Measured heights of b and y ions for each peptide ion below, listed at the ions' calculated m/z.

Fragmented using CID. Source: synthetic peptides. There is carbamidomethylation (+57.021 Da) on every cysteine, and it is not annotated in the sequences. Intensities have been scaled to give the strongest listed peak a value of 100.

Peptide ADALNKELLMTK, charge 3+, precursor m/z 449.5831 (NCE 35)
> (147.113,1) = y1
> (187.071,15) = b2
> (190.104,1) = y3^2+
> (246.646,8) = y4^2+
> (248.160,3) = y2
> (258.108,7) = b3
> (303.188,4) = y5^2+
> (307.169,2) = b6^2+
> (367.709,1) = y6^2+
> (371.193,4) = b4
> (371.690,11) = b7^2+
> (379.201,25) = y3
> (428.232,19) = b8^2+
> (431.757,11) = y7^2+
> (484.774,12) = b9^2+
> (485.235,12) = b5
> (488.778,35) = y8^2+
> (492.285,35) = y4
> (545.320,39) = y9^2+
> (550.294,3) = b10^2+
> (580.839,100) = y10^2+
> (605.369,14) = y5
> (613.330,3) = b6
> (638.352,33) = y11^2+
> (734.412,3) = y6
> (742.373,7) = b7
> (855.457,6) = b8
> (862.507,1) = y7
> (968.541,1) = b9
> (976.550,1) = y8

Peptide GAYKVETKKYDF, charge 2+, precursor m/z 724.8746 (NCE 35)
> (281.113,1) = y2
> (292.129,10) = b3
> (420.224,5) = b4
> (439.243,2) = b8^2+
> (444.177,2) = y3
> (465.732,1) = y7^2+
> (503.290,9) = b9^2+
> (519.293,12) = b5
> (572.271,17) = y4
> (579.314,10) = y9^2+
> (584.822,30) = b10^2+
> (642.335,100) = b11^2+
> (648.335,8) = b6
> (660.845,20) = y10^2+
> (696.364,6) = y11^2+
> (700.366,9) = y5
> (749.383,11) = b7
> (801.414,15) = y6
> (877.478,12) = b8
> (930.457,24) = y7
> (1005.573,14) = b9
> (1029.525,25) = y8
> (1157.620,4) = y9
> (1168.636,1) = b10
> (1283.663,1) = b11

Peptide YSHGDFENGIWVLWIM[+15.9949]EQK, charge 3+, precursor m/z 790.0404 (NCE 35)
> (275.171,3) = y2
> (276.128,1) = y4^2+
> (354.143,1) = b6^2+
> (388.162,1) = b3
> (404.214,11) = y3
> (425.710,5) = y6^2+
> (445.183,1) = b4
> (482.252,11) = y7^2+
> (504.196,3) = b9^2+
> (531.786,3) = y8^2+
> (551.249,39) = y4
> (560.210,7) = b5
> (560.738,7) = b10^2+
> (624.826,34) = y9^2+
> (653.778,25) = b11^2+
> (664.333,45) = y5
> (681.368,3) = y10^2+
> (703.312,67) = b12^2+
> (707.278,5) = b6
> (759.854,83) = b13^2+
> (766.900,3) = y12^2+
> (831.421,3) = y13^2+
> (836.321,5) = b7
> (850.413,100) = y6
> (852.894,37) = b14^2+
> (909.436,29) = b15^2+
> (950.364,5) = b8
> (962.469,2) = y15^2+
> (963.497,50) = y7
> (982.954,37) = b16^2+
> (990.980,2) = y16^2+
> (1007.385,6) = b9
> (1059.509,1) = y17^2+
> (1062.565,17) = y8
> (1103.025,6) = y18^2+
> (1120.469,27) = b10
> (1248.645,13) = y9
> (1306.549,4) = b11
> (1361.729,1) = y10
> (1405.617,7) = b12
> (1518.701,5) = b13
> (1532.793,1) = y12
> (1661.836,1) = y13
> (1704.781,1) = b14
> (1817.865,1) = b15